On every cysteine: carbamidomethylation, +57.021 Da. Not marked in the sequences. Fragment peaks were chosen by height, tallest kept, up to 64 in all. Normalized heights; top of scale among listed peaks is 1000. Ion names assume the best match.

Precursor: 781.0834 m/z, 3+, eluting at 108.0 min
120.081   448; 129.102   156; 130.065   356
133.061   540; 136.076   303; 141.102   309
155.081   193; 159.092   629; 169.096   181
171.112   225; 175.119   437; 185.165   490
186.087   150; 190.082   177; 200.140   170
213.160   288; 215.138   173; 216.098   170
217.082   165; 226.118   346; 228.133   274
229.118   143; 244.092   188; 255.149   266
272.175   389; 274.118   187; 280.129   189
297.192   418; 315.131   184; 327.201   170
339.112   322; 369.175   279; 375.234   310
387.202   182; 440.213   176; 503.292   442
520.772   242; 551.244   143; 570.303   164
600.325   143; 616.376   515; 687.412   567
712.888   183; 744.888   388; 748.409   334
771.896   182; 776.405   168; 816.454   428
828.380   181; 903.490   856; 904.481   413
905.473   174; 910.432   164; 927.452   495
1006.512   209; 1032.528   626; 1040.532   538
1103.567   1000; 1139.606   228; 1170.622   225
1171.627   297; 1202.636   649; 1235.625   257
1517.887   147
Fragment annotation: 171.11: int VA | 175.12: y(1) | 185.17: a(2) | 186.09: int QG | 200.14: int IN-CO | 213.16: b(2) | 216.10: int SQ | 217.08: int ES | 228.13: int IN | 244.09: int NE | 315.13: int NEA | 327.20: b(3) | 375.23: y(3) | 503.29: y(4) | 616.38: y(5) | 687.41: y(6) | 816.45: y(7) | 903.49: y(8) | 910.43: b(9)-NH3 | 927.45: b(9) | 1032.53: y(9) | 1040.53: b(10) | 1103.57: y(10) | 1139.61: b(11) | 1202.64: y(11)
Best hit: VINEASQGQLVVAESEALQSLR
Match confidence: 99%
Not ruled out: none
Mods: none
Formula: C99H169N29O36
Share of listed intensity explained: 49%
Backbone bonds with an ion: 14 of 21
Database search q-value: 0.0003
From protein: Mitogen-activated protein kinase kinase kinase 5 (MAP3K5, Q99683)
Protein's organism: Homo sapiens
Precursor neutral mass: 2340.228 Da

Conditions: organism=Homo sapiens. The digesting enzyme was trypsin. How were the spectra acquired? On Q Exactive HF, using HCD.